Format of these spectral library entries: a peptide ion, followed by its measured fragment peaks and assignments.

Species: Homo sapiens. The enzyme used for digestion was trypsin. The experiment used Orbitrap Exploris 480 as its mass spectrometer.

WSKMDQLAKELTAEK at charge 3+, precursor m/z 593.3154
BEGIN PEAKS
102.055;9 = imm. E
120.081;9
129.102;73 = y1-H2O
130.065;20
130.086;19 = y1-NH3
132.081;17
133.086;12
147.113;40 = y1
152.057;15
158.060;15
159.092;100 = imm. W
170.060;16
178.053;40
187.144;9
210.026;12
216.135;7 = internal SK
257.093;10
258.145;7 = y2-H2O
274.118;11 = b2
276.156;8 = y2
315.166;8
347.189;9 = y3
355.070;12
400.257;6
409.734;8 = y7^2
445.262;8
448.241;10 = y4
496.598;6
502.273;13 = y13^3
522.611;6
531.282;8 = y14^3
535.284;7
556.825;7 = y10-H2O^2
557.317;10 = y10-NH3^2
561.329;13 = y5
565.825;11 = y10^2
578.302;50
581.968;8
587.307;16 = precursor-H2O^3
587.636;90 = precursor-NH3^3
589.274;14
590.268;7
623.337;12 = y11^2
648.292;29
672.360;9 = y6-H2O
688.348;16
688.859;55 = y12^2
743.380;8 = b13-NH3^2
752.393;6
752.906;56 = y13^2
759.407;10
761.387;11
776.335;13 = b6
783.414;10
796.422;89 = y14^2
802.426;13
815.415;10
816.407;13 = b14^2
818.464;33 = y7
889.500;29 = y8
947.457;8
960.467;8 = b8
1016.487;6
1018.485;7
END PEAKS
Confidence: 99%

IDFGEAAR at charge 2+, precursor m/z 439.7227
BEGIN PEAKS
101.071;4
102.055;4 = imm. E
103.021;10
115.021;8
115.086;6
120.081;44 = imm. F
129.102;12
130.087;4
133.061;13
134.993;7
136.062;25
136.076;22
144.048;5
147.113;8
155.070;5
157.134;6
159.059;4
160.043;26
161.027;5
171.113;10
175.119;12 = y1
176.020;7
178.053;27
183.112;12
192.015;5
201.123;28 = a2
210.026;13
228.971;15
229.118;30 = b2
235.108;5
242.151;4
246.079;13
246.156;5 = y2
247.111;4
249.159;9
260.944;5
305.937;8
317.193;11 = y3
320.004;5
325.667;9 = y6^2
367.084;8
394.003;10
395.203;4
410.026;11
412.015;12
421.092;4
428.036;15
430.236;5
430.733;5
446.235;9 = y4
503.258;51 = y5
524.245;9
547.300;4
602.324;17
618.373;4
637.333;8
646.371;12
650.326;98 = y6
708.375;6
717.445;5
735.389;6
745.439;7
747.338;7 = y7-H2O
765.361;100 = y7
END PEAKS
Confidence: 99%